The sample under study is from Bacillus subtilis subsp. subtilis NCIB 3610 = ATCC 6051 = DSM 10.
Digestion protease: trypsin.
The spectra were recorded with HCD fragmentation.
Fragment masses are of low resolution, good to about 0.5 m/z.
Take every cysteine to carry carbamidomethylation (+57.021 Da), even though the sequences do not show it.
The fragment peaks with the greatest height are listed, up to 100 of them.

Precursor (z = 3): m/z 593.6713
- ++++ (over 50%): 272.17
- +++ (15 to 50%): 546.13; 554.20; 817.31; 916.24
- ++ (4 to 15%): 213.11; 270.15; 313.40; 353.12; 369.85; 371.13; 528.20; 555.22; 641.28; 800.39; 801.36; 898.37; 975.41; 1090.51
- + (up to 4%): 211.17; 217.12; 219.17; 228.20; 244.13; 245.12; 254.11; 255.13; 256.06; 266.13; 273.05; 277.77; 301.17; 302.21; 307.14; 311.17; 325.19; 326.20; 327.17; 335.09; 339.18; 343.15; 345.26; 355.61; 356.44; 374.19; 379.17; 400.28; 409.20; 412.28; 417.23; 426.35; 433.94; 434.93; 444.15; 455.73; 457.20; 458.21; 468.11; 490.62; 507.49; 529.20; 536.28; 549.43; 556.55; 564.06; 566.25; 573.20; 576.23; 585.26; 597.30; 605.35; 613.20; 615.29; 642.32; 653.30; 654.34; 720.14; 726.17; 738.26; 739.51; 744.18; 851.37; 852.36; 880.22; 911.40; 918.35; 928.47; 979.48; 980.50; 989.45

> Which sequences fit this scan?
1. YVHQIPLQFVPGVGPK	near certain, 99%

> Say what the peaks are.
245.12 b2-H2O, 277.77 y6++, 301.17 y3, 327.17 y7++, 426.35 b7++, 528.20 b4, 529.20 b4 13C, 554.20 y6, 555.22 y6 13C, 641.28 b5, 642.32 b5 13C, 653.30 y7, 654.34 y7 13C, 800.39 y8, 817.31 b15++

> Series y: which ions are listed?
y3, y6, y7 and y8.

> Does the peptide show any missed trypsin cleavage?
Missed cleavages: none.

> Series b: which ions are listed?
b4, b5, b7 and b15.

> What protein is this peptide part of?
Uncharacterized protein YqxK (yqxK, P38423), residues 313 to 328.